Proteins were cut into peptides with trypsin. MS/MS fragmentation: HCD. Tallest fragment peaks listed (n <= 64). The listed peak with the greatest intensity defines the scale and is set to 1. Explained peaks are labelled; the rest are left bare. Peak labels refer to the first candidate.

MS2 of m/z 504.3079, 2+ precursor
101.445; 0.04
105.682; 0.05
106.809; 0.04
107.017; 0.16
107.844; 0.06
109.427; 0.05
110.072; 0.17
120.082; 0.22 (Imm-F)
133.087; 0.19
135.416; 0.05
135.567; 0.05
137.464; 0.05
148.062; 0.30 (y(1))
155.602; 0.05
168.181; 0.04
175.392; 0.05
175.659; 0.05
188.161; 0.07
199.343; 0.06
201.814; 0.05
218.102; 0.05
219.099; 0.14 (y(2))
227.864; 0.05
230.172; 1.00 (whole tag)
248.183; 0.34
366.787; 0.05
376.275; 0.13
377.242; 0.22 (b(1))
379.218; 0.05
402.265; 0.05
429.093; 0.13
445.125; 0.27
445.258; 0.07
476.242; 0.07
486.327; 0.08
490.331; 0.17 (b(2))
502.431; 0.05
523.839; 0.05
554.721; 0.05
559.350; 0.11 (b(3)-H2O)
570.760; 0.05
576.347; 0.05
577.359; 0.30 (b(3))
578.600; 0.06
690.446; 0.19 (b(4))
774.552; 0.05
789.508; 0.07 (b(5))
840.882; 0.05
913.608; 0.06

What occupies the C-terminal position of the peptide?
Glutamate (E)

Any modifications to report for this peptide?
Yes. Mods: a TMT 6/10/11-plex tag on the N-terminus.

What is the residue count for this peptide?
7 amino acid residues.

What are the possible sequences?
1. [+229.1629]-FISIVAE, 0.99

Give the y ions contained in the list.
y1 and y2.

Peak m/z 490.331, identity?
The identity of the m/z 490.331 peak is b(2): the first 2 residues (FI), charge 1+.

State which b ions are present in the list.
b1, b2, b3, b4 and b5.

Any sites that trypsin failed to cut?
Missed cleavages: none.